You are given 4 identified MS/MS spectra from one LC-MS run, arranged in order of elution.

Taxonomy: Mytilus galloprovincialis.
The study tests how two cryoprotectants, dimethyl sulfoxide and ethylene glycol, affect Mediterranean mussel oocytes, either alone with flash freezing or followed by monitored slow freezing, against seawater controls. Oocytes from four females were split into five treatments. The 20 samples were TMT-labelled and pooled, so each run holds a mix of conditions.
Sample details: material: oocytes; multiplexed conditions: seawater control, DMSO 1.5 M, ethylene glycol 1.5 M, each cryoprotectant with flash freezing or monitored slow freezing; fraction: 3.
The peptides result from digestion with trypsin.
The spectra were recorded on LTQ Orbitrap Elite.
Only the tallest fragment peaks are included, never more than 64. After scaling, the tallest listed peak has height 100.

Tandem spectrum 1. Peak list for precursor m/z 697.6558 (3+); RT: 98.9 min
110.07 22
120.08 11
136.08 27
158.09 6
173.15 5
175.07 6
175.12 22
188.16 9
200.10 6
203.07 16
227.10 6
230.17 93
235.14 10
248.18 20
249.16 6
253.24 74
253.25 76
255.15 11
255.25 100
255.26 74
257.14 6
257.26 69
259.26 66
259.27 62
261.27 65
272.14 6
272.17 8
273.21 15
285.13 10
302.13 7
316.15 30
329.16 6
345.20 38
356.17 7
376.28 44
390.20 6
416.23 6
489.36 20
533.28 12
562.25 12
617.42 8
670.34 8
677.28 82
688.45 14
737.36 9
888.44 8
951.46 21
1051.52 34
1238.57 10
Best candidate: (tmt)-C(cam)GDDPESNVAFHFNPR (confidence 95%)
Species: Mytilus galloprovincialis | Observed mass: 2089.946 Da
Matched peaks:
110.07 22 immonium H
120.08 11 immonium F
136.08 27 unknown
158.09 6 y1-NH3
173.15 5 unknown
175.07 6 unknown
175.12 22 y1
188.16 9 unknown
200.10 6 unknown
203.07 16 unknown
227.10 6 unknown
230.17 93 tag ion
235.14 10 unknown
248.18 20 unknown
249.16 6 unknown
253.24 74 unknown
253.25 76 unknown
255.15 11 y2-NH3
255.25 100 unknown
255.26 74 unknown
257.14 6 unknown
257.26 69 unknown
259.26 66 unknown
259.27 62 unknown
261.27 65 unknown
272.14 6 unknown
272.17 8 y2
273.21 15 unknown
285.13 10 unknown
302.13 7 unknown
316.15 30 unknown
329.16 6 unknown
345.20 38 unknown
356.17 7 unknown
376.28 44 unknown
390.20 6 b1
416.23 6 unknown
489.36 20 unknown
533.28 12 y4
562.25 12 b3
617.42 8 unknown
670.34 8 y5
677.28 82 b4
688.45 14 unknown
737.36 9 unknown
888.44 8 y7
951.46 21 unknown
1051.52 34 unknown
1238.57 10 unknown

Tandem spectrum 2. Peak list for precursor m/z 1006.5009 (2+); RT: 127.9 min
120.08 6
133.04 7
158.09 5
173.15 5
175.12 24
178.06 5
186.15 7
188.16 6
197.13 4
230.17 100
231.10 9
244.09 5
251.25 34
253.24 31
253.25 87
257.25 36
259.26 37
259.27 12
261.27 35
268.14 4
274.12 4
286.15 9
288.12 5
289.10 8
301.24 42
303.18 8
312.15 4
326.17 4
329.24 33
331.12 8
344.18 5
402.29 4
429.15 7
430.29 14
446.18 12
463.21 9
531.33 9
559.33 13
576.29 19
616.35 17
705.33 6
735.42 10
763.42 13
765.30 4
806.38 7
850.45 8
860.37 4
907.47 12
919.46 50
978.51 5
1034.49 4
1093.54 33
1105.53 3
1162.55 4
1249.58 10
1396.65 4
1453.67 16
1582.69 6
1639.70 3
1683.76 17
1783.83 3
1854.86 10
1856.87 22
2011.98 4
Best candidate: (tmt)-VTEGFSGADLTEIC(cam)QR (confidence 99%)
Species: Mytilus galloprovincialis | Observed mass: 2010.987 Da
Matched peaks:
120.08 6 immonium F
133.04 7 immonium C(cam)
158.09 5 y1-NH3
173.15 5 unknown
175.12 24 y1
178.06 5 unknown
186.15 7 unknown
188.16 6 unknown
197.13 4 unknown
230.17 100 tag ion
231.10 9 TE internal
244.09 5 GAD internal
251.25 34 unknown
253.24 31 unknown
253.25 87 unknown
257.25 36 unknown
259.26 37 unknown
259.27 12 unknown
261.27 35 unknown
268.14 4 unknown
274.12 4 IC(cam) internal
286.15 9 y2-NH3
288.12 5 TEG internal
289.10 8 C(cam)Q internal
301.24 42 a1
303.18 8 y2
312.15 4 unknown
326.17 4 LTE-H2O internal
329.24 33 b1
331.12 8 SGAD internal
344.18 5 LTE internal
402.29 4 a2
429.15 7 unknown
430.29 14 b2
446.18 12 y3-NH3
463.21 9 y3
531.33 9 a3
559.33 13 b3
576.29 19 y4
616.35 17 b4
705.33 6 y5
735.42 10 a5
763.42 13 b5
765.30 4 unknown
806.38 7 y6
850.45 8 b6
860.37 4 unknown
907.47 12 b7
919.46 50 y7
978.51 5 b8
1034.49 4 y8
1093.54 33 b9
1105.53 3 y9
1162.55 4 y10
1249.58 10 y11
1396.65 4 y12
1453.67 16 y13
1582.69 6 unknown
1639.70 3 unknown
1683.76 17 y15
1783.83 3 unknown
1854.86 10 unknown
1856.87 22 unknown
2011.98 4 unknown

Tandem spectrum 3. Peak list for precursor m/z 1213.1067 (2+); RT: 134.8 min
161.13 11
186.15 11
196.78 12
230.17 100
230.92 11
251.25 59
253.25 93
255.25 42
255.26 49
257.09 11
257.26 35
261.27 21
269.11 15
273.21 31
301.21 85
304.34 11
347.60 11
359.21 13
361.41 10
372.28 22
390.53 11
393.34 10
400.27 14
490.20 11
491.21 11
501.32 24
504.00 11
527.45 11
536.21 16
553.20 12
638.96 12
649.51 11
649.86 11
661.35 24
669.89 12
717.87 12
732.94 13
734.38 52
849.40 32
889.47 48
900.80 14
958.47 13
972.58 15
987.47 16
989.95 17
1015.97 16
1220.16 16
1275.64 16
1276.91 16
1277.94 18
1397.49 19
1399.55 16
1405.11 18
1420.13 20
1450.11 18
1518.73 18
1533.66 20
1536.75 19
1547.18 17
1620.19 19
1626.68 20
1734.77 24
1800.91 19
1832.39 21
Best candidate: (tmt)-AVTC(cam)IDLTTLSGDDTASNVSR (confidence 90%)
Species: Mytilus galloprovincialis | Observed mass: 2424.199 Da
Matched peaks:
161.13 11 unknown
186.15 11 unknown
196.78 12 unknown
230.17 100 tag ion
230.92 11 unknown
251.25 59 unknown
253.25 93 unknown
255.25 42 unknown
255.26 49 unknown
257.09 11 unknown
257.26 35 unknown
261.27 21 unknown
269.11 15 unknown
273.21 31 a1
301.21 85 b1
304.34 11 unknown
347.60 11 unknown
359.21 13 unknown
361.41 10 unknown
372.28 22 a2
390.53 11 unknown
393.34 10 unknown
400.27 14 b2
490.20 11 TC(cam)ID internal
491.21 11 unknown
501.32 24 b3
504.00 11 unknown
527.45 11 unknown
536.21 16 unknown
553.20 12 unknown
638.96 12 unknown
649.51 11 unknown
649.86 11 unknown
661.35 24 b4
669.89 12 unknown
717.87 12 unknown
732.94 13 unknown
734.38 52 y7
849.40 32 y8
889.47 48 b6
900.80 14 unknown
958.47 13 unknown
972.58 15 unknown
987.47 16 unknown
989.95 17 unknown
1015.97 16 unknown
1220.16 16 unknown
1275.64 16 unknown
1276.91 16 unknown
1277.94 18 unknown
1397.49 19 unknown
1399.55 16 unknown
1405.11 18 unknown
1420.13 20 unknown
1450.11 18 unknown
1518.73 18 y15-H2O
1533.66 20 unknown
1536.75 19 y15
1547.18 17 unknown
1620.19 19 unknown
1626.68 20 unknown
1734.77 24 unknown
1800.91 19 unknown
1832.39 21 unknown

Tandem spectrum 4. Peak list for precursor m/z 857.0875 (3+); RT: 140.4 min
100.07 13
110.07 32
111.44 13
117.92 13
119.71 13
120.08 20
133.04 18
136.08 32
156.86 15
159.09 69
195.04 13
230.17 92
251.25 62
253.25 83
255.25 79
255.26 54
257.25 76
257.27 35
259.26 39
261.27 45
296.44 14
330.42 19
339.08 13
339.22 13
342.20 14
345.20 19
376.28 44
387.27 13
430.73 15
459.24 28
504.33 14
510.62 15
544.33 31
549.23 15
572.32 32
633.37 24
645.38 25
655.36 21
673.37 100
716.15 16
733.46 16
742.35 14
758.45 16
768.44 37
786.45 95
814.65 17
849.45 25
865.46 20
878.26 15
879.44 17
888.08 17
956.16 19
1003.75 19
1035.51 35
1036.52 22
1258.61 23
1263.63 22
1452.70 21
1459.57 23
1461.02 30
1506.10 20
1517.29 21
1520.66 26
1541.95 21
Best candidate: (tmt)-DNLTLWTSDMQGEDTEQK(tmt) (confidence 99%)
Species: Mytilus galloprovincialis | Observed mass: 2568.241 Da
Matched peaks:
100.07 13 unknown
110.07 32 unknown
111.44 13 unknown
117.92 13 unknown
119.71 13 unknown
120.08 20 unknown
133.04 18 unknown
136.08 32 unknown
156.86 15 unknown
159.09 69 immonium W
195.04 13 unknown
230.17 92 tag ion
251.25 62 unknown
253.25 83 unknown
255.25 79 unknown
255.26 54 unknown
257.25 76 unknown
257.27 35 unknown
259.26 39 unknown
261.27 45 unknown
296.44 14 unknown
330.42 19 unknown
339.08 13 unknown
339.22 13 unknown
342.20 14 unknown
345.20 19 b1
376.28 44 y1
387.27 13 unknown
430.73 15 unknown
459.24 28 b2
504.33 14 y2
510.62 15 unknown
544.33 31 a3
549.23 15 unknown
572.32 32 b3
633.37 24 y3
645.38 25 a4
655.36 21 b4-H2O
673.37 100 b4
716.15 16 unknown
733.46 16 unknown
742.35 14 unknown
758.45 16 unknown
768.44 37 b5-H2O
786.45 95 b5
814.65 17 unknown
849.45 25 y5
865.46 20 unknown
878.26 15 unknown
879.44 17 unknown
888.08 17 unknown
956.16 19 unknown
1003.75 19 unknown
1035.51 35 y7
1036.52 22 unknown
1258.61 23 b9-NH3
1263.63 22 unknown
1452.70 21 unknown
1459.57 23 unknown
1461.02 30 unknown
1506.10 20 unknown
1517.29 21 unknown
1520.66 26 unknown
1541.95 21 unknown